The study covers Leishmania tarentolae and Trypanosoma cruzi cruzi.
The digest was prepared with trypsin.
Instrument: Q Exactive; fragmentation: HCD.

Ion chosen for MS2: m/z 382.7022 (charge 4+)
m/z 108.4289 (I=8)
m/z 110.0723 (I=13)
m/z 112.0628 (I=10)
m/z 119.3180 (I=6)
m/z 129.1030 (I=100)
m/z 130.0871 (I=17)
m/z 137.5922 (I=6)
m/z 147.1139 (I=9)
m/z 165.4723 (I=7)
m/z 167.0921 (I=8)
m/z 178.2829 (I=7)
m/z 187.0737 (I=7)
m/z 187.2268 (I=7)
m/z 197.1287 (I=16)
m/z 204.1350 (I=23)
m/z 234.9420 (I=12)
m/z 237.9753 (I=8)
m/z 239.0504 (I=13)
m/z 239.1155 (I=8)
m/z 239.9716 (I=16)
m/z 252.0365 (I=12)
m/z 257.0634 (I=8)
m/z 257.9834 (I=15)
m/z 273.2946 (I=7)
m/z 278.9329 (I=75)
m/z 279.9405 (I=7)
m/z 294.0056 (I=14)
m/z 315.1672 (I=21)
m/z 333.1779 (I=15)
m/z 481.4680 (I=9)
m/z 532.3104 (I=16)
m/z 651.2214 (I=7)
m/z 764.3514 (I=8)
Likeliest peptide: THRNEGSLTAKEGK, probability 90%
Calculated monoisotopic mass: 1526.7801 Da
Error: -0.3 ppm
Cleavages seen: 5 of 13
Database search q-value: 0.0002
Protein match: Pentacotripeptide-repeat region of PRORP domain-containing protein (LtaPh_2904451, A0A640KL19)
Residues: 551-564
Taxon: Leishmania tarentolae
Residues the ladder does not order: T1-H2, R3-T9, A10-K11
Annotation: 110.0723 H immonium; 129.1030 y(1)-H2O; 130.0871 y(1)-NH3; 147.1139 y(1); 167.0921 y(3)++; 204.1350 y(2); 239.1155 b(2); 315.1672 y(3)-H2O; 333.1779 y(3); 532.3104 y(5); 764.3514 b(7)-H2O